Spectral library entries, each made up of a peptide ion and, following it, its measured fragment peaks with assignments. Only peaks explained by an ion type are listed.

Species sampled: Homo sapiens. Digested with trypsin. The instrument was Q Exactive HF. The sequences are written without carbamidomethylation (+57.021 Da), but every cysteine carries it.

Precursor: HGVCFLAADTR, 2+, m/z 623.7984
(1109.538 m/z, 500) [y10]
(1052.514 m/z, 154) [y9]
(971.439 m/z, 194) [b9]
(953.445 m/z, 328) [y8]
(793.409 m/z, 113) [y7]
(646.350 m/z, 207) [y6]
(533.261 m/z, 86) [y5]
(454.184 m/z, 100) [b4]
(294.154 m/z, 203) [b3]
(276.168 m/z, 1000) [y2]
(195.088 m/z, 462) [b2]
(175.118 m/z, 627) [y1]
(167.092 m/z, 87) [a2]
(158.092 m/z, 170) [y1-NH3]
Certainty: 99%

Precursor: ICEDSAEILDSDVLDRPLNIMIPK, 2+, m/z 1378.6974
(2513.187 m/z, 287) [b22]
(2400.127 m/z, 107) [b21]
(2081.101 m/z, 82) [y18]
(1952.096 m/z, 133) [y17]
(1839.003 m/z, 335) [y16]
(1831.831 m/z, 102) [b16]
(1725.914 m/z, 232) [y15]
(1708.894 m/z, 116) [y15-NH3]
(1610.902 m/z, 271) [y14]
(1408.834 m/z, 168) [y12]
(1369.687 m/z, 100) [prec-H2O 2+]
(1309.749 m/z, 112) [y11]
(1146.491 m/z, 39) [b10]
(1135.053 m/z, 39) [b20 2+]
(1081.653 m/z, 307) [y9]
(925.544 m/z, 38) [y8]
(918.385 m/z, 262) [b8]
(805.304 m/z, 347) [b7]
(787.287 m/z, 127) [b7-H2O]
(676.258 m/z, 104) [b6]
(518.190 m/z, 129) [b4]
(492.138 m/z, 76) [int(CEDS)]
(488.291 m/z, 74) [y4]
(405.109 m/z, 183) [int(CED)]
(403.160 m/z, 124) [b3]
(357.249 m/z, 146) [y3]
(290.080 m/z, 109) [int(CE)]
(274.122 m/z, 214) [b2]
(244.165 m/z, 1000) [y2]
(226.155 m/z, 208) [y2-H2O]
(147.113 m/z, 174) [y1]
Certainty: 99%

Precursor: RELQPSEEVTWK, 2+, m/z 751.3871
(1355.659 m/z, 205) [b11]
(1327.668 m/z, 254) [y11-H2O]
(1169.581 m/z, 775) [b10]
(1151.571 m/z, 487) [b10-H2O]
(1141.588 m/z, 302) [a10]
(1068.527 m/z, 530) [b9]
(1040.535 m/z, 263) [a9]
(975.475 m/z, 194) [y8]
(969.464 m/z, 929) [b8]
(952.449 m/z, 34) [b8-NH3]
(840.419 m/z, 243) [b7]
(742.880 m/z, 82) [prec-NH3 2+]
(742.379 m/z, 79) [prec-H2O 2+]
(711.382 m/z, 97) [b6]
(662.351 m/z, 70) [y5]
(643.296 m/z, 30) [int(PSEEVT)]
(585.292 m/z, 59) [b10 2+]
(533.312 m/z, 154) [y4]
(527.293 m/z, 570) [b4]
(499.301 m/z, 66) [a4]
(485.237 m/z, 77) [b8 2+]
(443.179 m/z, 96) [int(PSEE)]
(434.239 m/z, 385) [y3]
(399.237 m/z, 76) [b3]
(333.192 m/z, 674) [y2]
(316.165 m/z, 150) [y2-NH3]
(315.182 m/z, 66) [y2-H2O]
(288.134 m/z, 156) [int(TW)]
(286.151 m/z, 32) [b2]
(260.139 m/z, 138) [int(TW-CO)]
(185.092 m/z, 30) [int(PS)]
(159.092 m/z, 1000) [immonium W]
(147.113 m/z, 412) [y1]
Certainty: 99%